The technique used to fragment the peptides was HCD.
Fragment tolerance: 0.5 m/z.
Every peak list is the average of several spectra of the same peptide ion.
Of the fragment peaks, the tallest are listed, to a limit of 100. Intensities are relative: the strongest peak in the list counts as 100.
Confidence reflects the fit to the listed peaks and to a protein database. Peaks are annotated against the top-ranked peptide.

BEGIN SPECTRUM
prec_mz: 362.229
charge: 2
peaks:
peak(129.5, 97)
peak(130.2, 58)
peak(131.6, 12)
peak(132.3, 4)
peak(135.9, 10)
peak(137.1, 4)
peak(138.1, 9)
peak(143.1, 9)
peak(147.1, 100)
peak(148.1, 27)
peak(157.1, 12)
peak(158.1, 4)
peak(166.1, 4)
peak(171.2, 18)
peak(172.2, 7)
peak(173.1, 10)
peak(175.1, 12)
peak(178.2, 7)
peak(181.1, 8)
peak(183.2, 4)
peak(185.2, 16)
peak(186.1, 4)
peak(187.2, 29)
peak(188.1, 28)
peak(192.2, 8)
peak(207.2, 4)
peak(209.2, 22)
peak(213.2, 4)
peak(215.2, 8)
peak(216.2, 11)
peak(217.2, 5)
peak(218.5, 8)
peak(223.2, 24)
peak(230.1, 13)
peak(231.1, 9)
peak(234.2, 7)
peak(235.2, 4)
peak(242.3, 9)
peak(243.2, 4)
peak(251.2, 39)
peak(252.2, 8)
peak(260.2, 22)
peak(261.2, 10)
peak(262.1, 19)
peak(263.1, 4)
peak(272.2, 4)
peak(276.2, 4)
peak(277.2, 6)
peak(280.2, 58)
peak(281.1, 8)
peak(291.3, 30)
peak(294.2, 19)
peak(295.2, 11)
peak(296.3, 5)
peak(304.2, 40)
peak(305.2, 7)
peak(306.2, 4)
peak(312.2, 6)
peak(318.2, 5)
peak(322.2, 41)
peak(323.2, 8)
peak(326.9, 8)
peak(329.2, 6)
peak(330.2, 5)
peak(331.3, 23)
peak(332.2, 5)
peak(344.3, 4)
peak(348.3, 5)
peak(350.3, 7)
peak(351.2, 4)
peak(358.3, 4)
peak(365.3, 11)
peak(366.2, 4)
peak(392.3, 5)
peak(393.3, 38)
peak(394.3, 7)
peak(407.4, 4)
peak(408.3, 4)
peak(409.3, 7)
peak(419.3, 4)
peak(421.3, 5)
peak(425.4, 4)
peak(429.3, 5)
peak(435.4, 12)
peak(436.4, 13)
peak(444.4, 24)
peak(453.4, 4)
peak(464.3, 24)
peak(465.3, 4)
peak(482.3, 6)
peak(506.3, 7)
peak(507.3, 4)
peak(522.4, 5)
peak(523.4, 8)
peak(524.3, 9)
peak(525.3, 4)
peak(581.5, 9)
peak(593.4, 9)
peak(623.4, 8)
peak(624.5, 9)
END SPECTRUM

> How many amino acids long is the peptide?
7 residues.

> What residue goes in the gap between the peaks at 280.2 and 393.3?
The peaks are 113.1 apart, matching leucine or isoleucine (L/I) with residue mass 113.1.

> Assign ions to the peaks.
147.1: y1 | 260.2: y2 | 331.3: y3 | 444.4: y4 | 581.5: y5 | 291.3: y5^2 | 143.1: b2 | 280.2: b3 | 393.3: b4 | 464.3: b5 | 242.3: y2-18 | 262.1: b3-18 | 394.3: b4 iso1 | 465.3: b5 iso1

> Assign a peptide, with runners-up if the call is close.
{"AAHLALK": "firm"}